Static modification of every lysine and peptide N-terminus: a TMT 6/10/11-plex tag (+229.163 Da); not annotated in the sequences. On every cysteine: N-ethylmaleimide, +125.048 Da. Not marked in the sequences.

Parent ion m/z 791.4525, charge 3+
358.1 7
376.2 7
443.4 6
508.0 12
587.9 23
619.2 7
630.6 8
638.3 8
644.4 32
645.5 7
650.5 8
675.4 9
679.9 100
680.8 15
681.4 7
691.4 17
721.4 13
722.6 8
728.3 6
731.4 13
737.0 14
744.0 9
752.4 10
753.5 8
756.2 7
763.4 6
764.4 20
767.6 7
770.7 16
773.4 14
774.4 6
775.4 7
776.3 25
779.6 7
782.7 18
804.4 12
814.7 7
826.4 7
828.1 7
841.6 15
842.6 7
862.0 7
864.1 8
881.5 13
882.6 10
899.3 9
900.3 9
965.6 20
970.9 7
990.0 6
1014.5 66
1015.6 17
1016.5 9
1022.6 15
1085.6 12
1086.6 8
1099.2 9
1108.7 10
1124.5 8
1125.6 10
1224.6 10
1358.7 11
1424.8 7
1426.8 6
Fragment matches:
* 376.2 = y1
* 691.4 = y3
* 804.4 = y4
* 1014.5 = y6
* 508.0 = y6²⁺
* 1085.6 = y7
* 826.4 = y12²⁺
* 862.0 = y13²⁺
* 1022.6 = y16²⁺
* 650.5 = b4
* 587.9 = b9²⁺
* 644.4 = b10²⁺
* 1358.7 = b11
* 679.9 = b11²⁺
* 728.3 = b12²⁺
* 841.6 = b14²⁺
* 1424.8 = y10-NH3
* 990.0 = b16-H2O²⁺
* 721.4 = b5 or y10²⁺
* 1015.6 = y6 isotope
* 1086.6 = y7 isotope
Ranking:
1. VSPHAPLQDLAPIICSK (high)
Mods: only the fixed ones
Elemental formula: C102[13C]8H180N24[15N]2O29S
Error: +0.7 ppm
Backbone bonds with an ion: 10 of 16

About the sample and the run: The analysed material came from Mus musculus. The proteins had been digested by trypsin. MS2 spectra: CID, acquired on LTQ Orbitrap Velos. Low-resolution MS/MS; allow 0.5 m/z on fragment masses.